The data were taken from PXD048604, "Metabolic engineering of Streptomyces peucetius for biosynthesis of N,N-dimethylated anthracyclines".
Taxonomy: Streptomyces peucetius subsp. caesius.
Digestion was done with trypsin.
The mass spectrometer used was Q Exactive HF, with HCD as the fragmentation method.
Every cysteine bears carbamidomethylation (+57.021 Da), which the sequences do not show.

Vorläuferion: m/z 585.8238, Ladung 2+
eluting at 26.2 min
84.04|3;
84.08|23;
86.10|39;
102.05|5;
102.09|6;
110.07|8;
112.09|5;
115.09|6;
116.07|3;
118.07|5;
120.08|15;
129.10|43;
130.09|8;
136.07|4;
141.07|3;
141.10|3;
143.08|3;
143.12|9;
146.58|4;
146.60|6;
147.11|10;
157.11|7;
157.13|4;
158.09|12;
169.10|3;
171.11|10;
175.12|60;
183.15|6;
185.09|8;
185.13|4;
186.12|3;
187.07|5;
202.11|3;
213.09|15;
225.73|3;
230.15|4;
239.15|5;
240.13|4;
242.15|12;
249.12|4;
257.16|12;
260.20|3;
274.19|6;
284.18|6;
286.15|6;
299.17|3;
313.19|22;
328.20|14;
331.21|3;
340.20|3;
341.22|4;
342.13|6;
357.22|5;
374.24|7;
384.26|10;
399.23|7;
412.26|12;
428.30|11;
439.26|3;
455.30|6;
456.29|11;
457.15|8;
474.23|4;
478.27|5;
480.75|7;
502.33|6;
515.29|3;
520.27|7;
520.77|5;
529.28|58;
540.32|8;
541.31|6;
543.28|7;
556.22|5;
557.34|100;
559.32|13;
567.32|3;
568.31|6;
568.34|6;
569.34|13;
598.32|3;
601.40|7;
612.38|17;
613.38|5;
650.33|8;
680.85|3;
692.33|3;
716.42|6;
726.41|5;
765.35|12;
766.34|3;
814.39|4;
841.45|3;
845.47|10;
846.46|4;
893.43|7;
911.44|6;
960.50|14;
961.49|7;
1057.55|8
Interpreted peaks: 147.11 y1 +K | 260.20 y2 +L | 374.24 y3 +N | 502.33 y4 +K | 601.40 y5 +V | 716.42 y6 +D | 845.47 y7 +E | 960.50 y8 +D | 480.75 y8^2+ | 1057.55 y9 +P | 529.28 y9^2+ | 911.44 b8 | 129.10 y1-H2O | 130.09 y1-NH3 | 357.22 y3-NH3 | 520.27 y9-H2O^2+ | 520.77 y9-NH3^2+ | 893.43 b8-H2O | 183.15 a2 | 342.13 int PDE | 457.15 int PDED | 556.22 int PDEDV | 84.04 Imm-E-H2O | 84.08 Imm-K-NH3 | 86.10 Imm-L/I | 102.05 Imm-E
Peptide: IPDEDVKNLK
ID confidence: very strong
Runners-up: none
Modifications: none | Formula: C51H87N13O18 | Monoisotopic mass: 1169.6292 Da | Mass error: +3.3 ppm | Cleavages seen: 9 of 9 | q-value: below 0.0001 | Source protein: Acyl carrier protein (acpP, A0ABY6I4N9) | Order not shown by the fragments: none